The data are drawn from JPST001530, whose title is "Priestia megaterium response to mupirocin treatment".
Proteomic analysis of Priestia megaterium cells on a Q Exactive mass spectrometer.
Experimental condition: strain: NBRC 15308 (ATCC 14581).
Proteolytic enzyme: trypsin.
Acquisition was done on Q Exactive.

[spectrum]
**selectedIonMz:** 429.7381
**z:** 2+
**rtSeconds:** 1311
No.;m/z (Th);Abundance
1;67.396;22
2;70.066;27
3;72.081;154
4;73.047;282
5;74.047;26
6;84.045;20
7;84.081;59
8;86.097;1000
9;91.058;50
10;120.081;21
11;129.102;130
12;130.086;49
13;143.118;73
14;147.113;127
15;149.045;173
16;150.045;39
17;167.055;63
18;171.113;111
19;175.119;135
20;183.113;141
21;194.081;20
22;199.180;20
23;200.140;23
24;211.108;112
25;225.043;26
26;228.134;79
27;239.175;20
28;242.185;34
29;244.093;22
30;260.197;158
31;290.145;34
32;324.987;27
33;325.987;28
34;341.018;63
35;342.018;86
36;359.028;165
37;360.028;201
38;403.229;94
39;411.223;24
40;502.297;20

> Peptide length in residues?
Residue count: 7.

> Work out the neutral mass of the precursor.
Take the m/z, subtract 1.00728, multiply what remains by 2, and you get 857.462 Da.

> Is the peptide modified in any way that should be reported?
No, none.

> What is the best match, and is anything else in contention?
#1 LNEVIDR [0.85]

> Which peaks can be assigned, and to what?
175.12 [y1], 290.15 [y2], 403.23 [y3], 502.30 [y4], 228.13 [b2], 211.11 [b2-NH3], 200.14 [a2], 244.09 [internal-NE], 72.08 [immonium V], 84.05 [immonium E-H2O], 86.10 [immonium L/I]

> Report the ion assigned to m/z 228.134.
m/z 228.134 is assigned as b2, that is, the first 2 residues (LN), charge 1+.